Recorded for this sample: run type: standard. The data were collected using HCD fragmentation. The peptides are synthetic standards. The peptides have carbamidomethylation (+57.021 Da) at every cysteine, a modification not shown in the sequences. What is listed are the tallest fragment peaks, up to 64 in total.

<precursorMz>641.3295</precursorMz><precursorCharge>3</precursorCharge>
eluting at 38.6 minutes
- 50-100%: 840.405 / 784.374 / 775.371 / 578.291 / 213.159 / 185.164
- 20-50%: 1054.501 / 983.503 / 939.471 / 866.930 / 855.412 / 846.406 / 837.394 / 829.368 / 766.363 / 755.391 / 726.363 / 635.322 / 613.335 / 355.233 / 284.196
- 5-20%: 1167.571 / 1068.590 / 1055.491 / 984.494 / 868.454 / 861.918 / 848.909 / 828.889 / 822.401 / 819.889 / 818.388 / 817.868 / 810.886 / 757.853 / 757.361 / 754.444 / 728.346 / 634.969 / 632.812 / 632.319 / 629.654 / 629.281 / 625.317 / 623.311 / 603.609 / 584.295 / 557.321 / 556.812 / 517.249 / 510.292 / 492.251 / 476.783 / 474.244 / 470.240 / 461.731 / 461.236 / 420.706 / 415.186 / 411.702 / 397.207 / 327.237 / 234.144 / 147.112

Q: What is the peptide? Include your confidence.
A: VLAAPSSELDVNTDIYSK
Match probability: 99%
Other candidates: none found

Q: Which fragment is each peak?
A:
| m/z | ion |
|---|---|
| 840.41 | y7 |
| 784.37 | y14++ |
| 213.16 | b2 |
| 775.37 | y14-H2O++ |
| 185.16 | a2 |
| 855.41 | y16++ |
| 846.41 | y16-H2O++ |
| 284.20 | b3 |
| 726.36 | y6 |
| 983.50 | b10 |
| 1054.50 | y9 |
| 355.23 | b4 |
| 635.32 | precursor-H2O+++ |
| 755.39 | b8 |
| 939.47 | y8 |
| 625.32 | y5 |
| 810.89 | y15-H2O++ |
| 822.40 | y7-H2O |
| 819.89 | y15++ |
| 470.24 | y8++ |
| 397.21 | y3 |
| 234.14 | y2 |
| 327.24 | a4 |
| 584.30 | y10++ |
| 461.24 | y8-H2O++ |
| 461.73 | y8-NH3++ |
| 420.71 | y7++ |
| 510.29 | y4 |
| 411.70 | y7-H2O++ |
| 147.11 | y1 |

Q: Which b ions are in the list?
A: b2, b3, b4, b8 and b10.